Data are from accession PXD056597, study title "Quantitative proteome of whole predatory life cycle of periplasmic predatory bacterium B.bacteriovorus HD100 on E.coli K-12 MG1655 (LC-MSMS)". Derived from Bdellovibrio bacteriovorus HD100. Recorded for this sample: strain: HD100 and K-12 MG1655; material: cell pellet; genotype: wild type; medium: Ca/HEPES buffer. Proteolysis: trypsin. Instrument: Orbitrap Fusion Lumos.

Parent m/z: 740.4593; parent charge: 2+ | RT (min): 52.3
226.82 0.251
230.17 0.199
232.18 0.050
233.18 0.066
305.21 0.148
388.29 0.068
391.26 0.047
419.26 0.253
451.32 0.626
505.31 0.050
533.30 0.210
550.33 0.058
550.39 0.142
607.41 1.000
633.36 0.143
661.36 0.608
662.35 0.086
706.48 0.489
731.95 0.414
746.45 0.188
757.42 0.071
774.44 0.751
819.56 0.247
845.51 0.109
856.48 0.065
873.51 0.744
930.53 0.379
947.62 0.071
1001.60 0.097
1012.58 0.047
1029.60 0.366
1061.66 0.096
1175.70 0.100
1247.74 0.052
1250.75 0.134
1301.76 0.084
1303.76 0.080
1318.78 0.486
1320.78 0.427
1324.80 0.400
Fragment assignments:
* 451.32 = y1
* 550.39 = y2
* 607.41 = y3
* 706.48 = y4
* 819.56 = y5
* 947.62 = y6
* 1061.66 = y7
* 419.26 = b1
* 533.30 = b2
* 661.36 = b3
* 774.44 = b4
* 873.51 = b5
* 930.53 = b6
* 1029.60 = b7
* 757.42 = b4-NH3
* 856.48 = b5-NH3
* 1012.58 = b7-NH3
* 391.26 = a1
* 505.31 = a2
* 633.36 = a3
* 746.45 = a4
* 845.51 = a5
* 1001.60 = a7
* 731.95 = p-NH3 2+
* 305.21 = intact tag
First choice: (+304.21)-NNQLVGVK(+304.21)
Probability: 0.99
Mods: a TMTpro tag on the N-terminus and a TMTpro tag on K8; Error: -1.7 ppm; Share of listed intensity explained: 74%; Bond coverage: 7 of 7; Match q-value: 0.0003; Protein match: Hypothetical abductin-like protein (Bd0834, Q6MPL5); Organism: Bdellovibrio bacteriovorus; Stretches of unproven order: none